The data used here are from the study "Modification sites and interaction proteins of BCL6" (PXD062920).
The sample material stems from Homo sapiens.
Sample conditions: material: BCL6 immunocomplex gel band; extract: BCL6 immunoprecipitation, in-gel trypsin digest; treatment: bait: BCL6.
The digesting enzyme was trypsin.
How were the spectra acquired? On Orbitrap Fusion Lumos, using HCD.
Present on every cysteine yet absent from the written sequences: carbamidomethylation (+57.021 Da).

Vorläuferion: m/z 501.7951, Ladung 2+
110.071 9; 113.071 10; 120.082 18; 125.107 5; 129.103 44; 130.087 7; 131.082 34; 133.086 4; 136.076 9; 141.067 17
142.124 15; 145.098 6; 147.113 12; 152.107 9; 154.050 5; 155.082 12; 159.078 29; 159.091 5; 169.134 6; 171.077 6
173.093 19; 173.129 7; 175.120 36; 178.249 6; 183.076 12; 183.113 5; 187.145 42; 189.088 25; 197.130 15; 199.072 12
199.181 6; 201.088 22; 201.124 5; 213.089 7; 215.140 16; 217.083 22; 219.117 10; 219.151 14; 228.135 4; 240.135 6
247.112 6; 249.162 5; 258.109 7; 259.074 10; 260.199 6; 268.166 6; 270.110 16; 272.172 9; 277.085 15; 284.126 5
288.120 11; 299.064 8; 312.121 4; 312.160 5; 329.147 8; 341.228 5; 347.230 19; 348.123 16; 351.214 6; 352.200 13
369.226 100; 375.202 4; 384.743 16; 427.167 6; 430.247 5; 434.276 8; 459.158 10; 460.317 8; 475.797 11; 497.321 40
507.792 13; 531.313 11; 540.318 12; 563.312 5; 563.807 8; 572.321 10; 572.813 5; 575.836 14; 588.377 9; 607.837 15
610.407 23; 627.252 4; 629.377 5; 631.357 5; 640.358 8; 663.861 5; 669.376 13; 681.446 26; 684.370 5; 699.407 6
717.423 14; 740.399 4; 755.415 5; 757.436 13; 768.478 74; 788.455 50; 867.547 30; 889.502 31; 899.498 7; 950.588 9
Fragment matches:
y1	147.113
y2	260.199
y3	347.230
y4	460.317
y5	588.377
y6	717.423
y7	788.455
y8	889.502
b2	215.140
y1-H2O	129.103
y1-NH3	130.087
y6-H2O	699.407
b2-H2O	197.130
b3-H2O	268.166
a2	187.145
Match: LTAEQLSLK
Est. probability: 99%
Formula: C44H79N11O15; Error: -0.1 ppm; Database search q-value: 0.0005; Organism: Homo sapiens; Observed mass: 1001.576 Da
Probable second peptide in the scan: ASEAEM(ox)VSAIKPPR (3+), giving b2 159.078, y1 175.120, y2 272.172, b3 288.120, y3 369.226, y4 497.321, y5 610.407, y6 681.446, y7 768.478, y8 867.547